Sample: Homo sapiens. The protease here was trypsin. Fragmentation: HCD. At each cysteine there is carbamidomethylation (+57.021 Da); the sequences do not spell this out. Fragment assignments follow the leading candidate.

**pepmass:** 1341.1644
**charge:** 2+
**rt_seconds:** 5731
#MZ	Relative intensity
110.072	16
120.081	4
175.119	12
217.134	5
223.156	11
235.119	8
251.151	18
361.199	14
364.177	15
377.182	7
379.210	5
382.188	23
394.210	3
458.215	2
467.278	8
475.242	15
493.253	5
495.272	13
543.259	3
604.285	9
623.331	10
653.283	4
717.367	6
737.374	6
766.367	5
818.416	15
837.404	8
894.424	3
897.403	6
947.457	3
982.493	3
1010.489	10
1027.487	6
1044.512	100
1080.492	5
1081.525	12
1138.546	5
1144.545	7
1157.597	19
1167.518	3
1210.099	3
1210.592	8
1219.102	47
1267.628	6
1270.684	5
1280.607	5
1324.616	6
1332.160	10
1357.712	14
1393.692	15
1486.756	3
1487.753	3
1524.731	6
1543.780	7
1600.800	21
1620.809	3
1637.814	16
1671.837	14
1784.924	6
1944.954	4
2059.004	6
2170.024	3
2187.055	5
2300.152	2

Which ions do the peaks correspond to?
m/z 175.119: y(1) +R
m/z 361.199: y(2) +W
m/z 475.242: y(3) +N
m/z 604.285: y(4) +E
m/z 717.367: y(5) +L
m/z 818.416: y(6) +T
m/z 947.457: y(7) +E
m/z 1044.512: y(8) +P
m/z 1157.597: y(9) +L
m/z 1270.684: y(10) +L
m/z 1357.712: y(11) +S
m/z 1486.756: y(12) +E
m/z 1543.780: y(13) +G
m/z 1600.800: y(14) +G
m/z 1671.837: y(15) +A
m/z 1784.924: y(16) +L
m/z 1944.954: y(17) +C
m/z 2059.004: y(18) +N
m/z 2187.055: y(19) +Q
m/z 2300.152: y(20) +L
m/z 1219.102: y(21)(2+) +H
m/z 1267.628: y(22)(2+) +P
m/z 382.188: b(3) +FPH
m/z 495.272: b(4) +L
m/z 623.331: b(5) +Q
m/z 737.374: b(6) +N
m/z 897.403: b(7) +C
m/z 1010.489: b(8) +L
m/z 1081.525: b(9) +A
m/z 1138.546: b(10) +G
m/z 1324.616: b(12) +GE
m/z 1524.731: b(14) +SL
m/z 1637.814: b(15) +L
m/z 458.215: y(3)-NH3
m/z 1027.487: y(8)-NH3
m/z 2170.024: y(19)-NH3
m/z 1210.099: y(21)-H2O(2+)
m/z 1210.592: y(21)-NH3(2+)
m/z 364.177: b(3)-H2O
m/z 217.134: a(2)
m/z 467.278: a(4)
m/z 982.493: a(8)
m/z 1332.160: precursor-H2O(2+)
m/z 223.156: HL-CO internal
m/z 235.119: PH internal
m/z 251.151: HL internal
m/z 379.210: HLQ internal
m/z 493.253: HLQN internal
m/z 543.259: LENW internal
m/z 110.072: Imm-H
m/z 120.081: Imm-F
m/z 1487.753: y(12) iso1

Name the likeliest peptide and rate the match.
{"FPHLQNCLAGGESLLPETLENWR": 0.99}

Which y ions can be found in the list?
y1, y2, y3, y4, y5, y6, y7, y8, y9, y10, y11, y12, y13, y14, y15, y16, y17, y18, y19, y20, y21 and y22.

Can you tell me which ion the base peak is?
It is y(8) at m/z 1044.512: the last 8 residues (PETLENWR), charge 1+.